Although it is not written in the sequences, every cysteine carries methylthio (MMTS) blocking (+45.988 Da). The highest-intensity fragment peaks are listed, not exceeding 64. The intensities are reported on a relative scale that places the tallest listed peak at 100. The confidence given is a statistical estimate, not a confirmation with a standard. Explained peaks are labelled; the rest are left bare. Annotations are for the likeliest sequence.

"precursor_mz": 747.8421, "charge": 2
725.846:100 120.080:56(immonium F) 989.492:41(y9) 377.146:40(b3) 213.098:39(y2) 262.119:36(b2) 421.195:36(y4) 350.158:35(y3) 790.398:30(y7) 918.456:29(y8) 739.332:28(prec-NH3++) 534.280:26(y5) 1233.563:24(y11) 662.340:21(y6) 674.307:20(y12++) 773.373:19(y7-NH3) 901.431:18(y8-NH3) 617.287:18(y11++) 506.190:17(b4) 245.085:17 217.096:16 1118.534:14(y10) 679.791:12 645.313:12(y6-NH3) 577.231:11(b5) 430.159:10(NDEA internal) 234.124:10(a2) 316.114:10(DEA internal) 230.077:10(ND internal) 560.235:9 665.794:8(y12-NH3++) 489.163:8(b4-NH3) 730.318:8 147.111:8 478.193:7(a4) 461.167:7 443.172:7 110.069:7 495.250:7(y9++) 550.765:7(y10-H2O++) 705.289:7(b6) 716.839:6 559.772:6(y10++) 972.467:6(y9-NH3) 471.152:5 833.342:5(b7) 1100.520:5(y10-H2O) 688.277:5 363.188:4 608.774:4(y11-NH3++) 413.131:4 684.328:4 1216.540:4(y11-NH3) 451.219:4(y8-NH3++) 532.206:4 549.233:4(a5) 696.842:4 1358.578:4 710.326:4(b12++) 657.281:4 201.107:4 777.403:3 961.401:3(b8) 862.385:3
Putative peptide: FNDEAQQQLAHHG
Match confidence: 0.99
Other possibilities: -
Elemental formula: C63H91N21O22 | Error: +3.3 ppm | Bonds covered: 12 of 12 | Protein: Myoglobin-1 (myb-1, G3C8V8) | Order taken from the database: none

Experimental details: Source species: Heligmosomoides polygyrus bakeri. Sample details: material: excretory-secretory products; time: L4 stage (6 days post infection). Digest: trypsin. MS used: LTQ Orbitrap Elite.